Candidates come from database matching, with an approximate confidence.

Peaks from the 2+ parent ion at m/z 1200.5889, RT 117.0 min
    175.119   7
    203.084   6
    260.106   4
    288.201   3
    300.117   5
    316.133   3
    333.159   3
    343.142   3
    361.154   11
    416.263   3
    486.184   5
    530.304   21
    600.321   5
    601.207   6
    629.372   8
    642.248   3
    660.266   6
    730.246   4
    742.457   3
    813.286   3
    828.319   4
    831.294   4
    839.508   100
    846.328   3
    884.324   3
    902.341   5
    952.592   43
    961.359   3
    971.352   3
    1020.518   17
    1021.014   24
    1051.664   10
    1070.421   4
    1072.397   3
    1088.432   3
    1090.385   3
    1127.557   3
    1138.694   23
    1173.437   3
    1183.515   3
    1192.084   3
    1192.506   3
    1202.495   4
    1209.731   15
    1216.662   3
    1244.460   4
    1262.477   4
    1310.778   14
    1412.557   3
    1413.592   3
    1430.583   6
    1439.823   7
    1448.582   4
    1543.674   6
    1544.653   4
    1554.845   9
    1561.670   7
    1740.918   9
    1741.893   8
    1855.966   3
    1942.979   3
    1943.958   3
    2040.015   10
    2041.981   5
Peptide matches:
* MAGTPSDGEDETASVLPLVNQLR (99%)
Calculated monoisotopic mass: 2399.1639 Da; Precursor mass error: -0.3 ppm; Explained intensity: 81%; Bonds covered: 19 of 22; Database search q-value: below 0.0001; Order taken from the database: M1-A2, S6-D7, G8-E9
Fragment ions:
839.508,y7+
952.592,y8+
1021.014,y19++ isotope
1138.694,y10+
530.304,y4+
1020.518,y19++
1209.731,y11+
1310.778,y12+
361.154,b4+
1051.664,y9+
2040.015,y19+
1554.845,y14+
1740.918,y16+
629.372,y5+
175.119,y1+
1439.823,y13+
1561.670,b16+
203.084,b2+
601.207,internal PSDGED
1430.583,b15-H2O+
660.266,b7+
486.184,internal PSDGE
300.117,internal PSD
260.106,b3+
1262.477,b13+
1448.582,b15+
828.319,b9-H2O+
333.159,a4+
343.142,b4-H2O+
1072.397,b11-H2O+
1192.084,prec-NH3++
961.359,b10+
416.263,y3+
288.201,y2+
742.457,y6+
846.328,b9+
1173.437,b12-H2O+
1942.979,y18+

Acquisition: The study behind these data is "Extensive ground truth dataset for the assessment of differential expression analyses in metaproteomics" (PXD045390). The digest was prepared with trypsin. The instrument in this experiment was Orbitrap Exploris 480; ions were fragmented by HCD.